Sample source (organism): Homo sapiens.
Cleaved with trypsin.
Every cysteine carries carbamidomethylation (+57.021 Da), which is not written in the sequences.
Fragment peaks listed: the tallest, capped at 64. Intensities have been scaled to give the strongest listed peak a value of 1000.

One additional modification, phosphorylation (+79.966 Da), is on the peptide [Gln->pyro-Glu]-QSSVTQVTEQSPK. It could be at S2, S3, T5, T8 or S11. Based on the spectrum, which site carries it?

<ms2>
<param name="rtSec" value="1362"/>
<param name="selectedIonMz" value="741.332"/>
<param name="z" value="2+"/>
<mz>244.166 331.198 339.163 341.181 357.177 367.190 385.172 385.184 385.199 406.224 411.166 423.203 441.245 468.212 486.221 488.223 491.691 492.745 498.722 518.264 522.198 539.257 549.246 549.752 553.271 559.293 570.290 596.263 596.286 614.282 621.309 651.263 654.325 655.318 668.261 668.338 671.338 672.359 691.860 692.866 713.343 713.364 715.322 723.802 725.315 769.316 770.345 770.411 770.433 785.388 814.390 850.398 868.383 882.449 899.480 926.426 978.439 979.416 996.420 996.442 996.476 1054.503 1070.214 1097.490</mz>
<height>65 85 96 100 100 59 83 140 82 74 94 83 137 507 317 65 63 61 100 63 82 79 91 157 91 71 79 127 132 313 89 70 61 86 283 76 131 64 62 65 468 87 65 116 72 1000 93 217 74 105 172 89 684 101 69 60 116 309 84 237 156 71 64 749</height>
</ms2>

Site: S11. Peptide: [Gln->pyro-Glu]-QSSVTQVTEQS[Phospho]PK. S11, not T8, is consistent with y(3) at 411.166, y(5) at 668.261 and b(8) at 814.390. Evidence: b(7) at 713.343, y(6) at 769.316 and y(7) at 868.383. Fits S11. Does not fit T5. S11 accounts for y(6) at 769.316, y(7) at 868.383 and y(9) at 1097.490, which S3 cannot do.

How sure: almost certain
Peak labels: 244.166 = y(2), 357.177 = a(4), 385.172 = b(4), 411.166 = y(3), 441.245 = y(4)-H3PO4, 468.212 = b(5)-H2O, 486.221 = b(5), 498.722 = y(8)^2, 522.198 = y(4)-NH3, 549.246 = y(9)^2, 570.290 = y(5)-H3PO4, 596.263 = b(6)-H2O, 614.282 = b(6), 668.261 = y(5), 671.338 = y(6)-H3PO4, 713.343 = b(7), 769.316 = y(6), 770.411 = y(7)-H3PO4, 814.390 = b(8), 868.383 = y(7), 926.426 = b(9)-NH3, 978.439 = y(8)-H2O, 979.416 = y(8)-NH3, 996.442 = y(8), 1097.490 = y(9)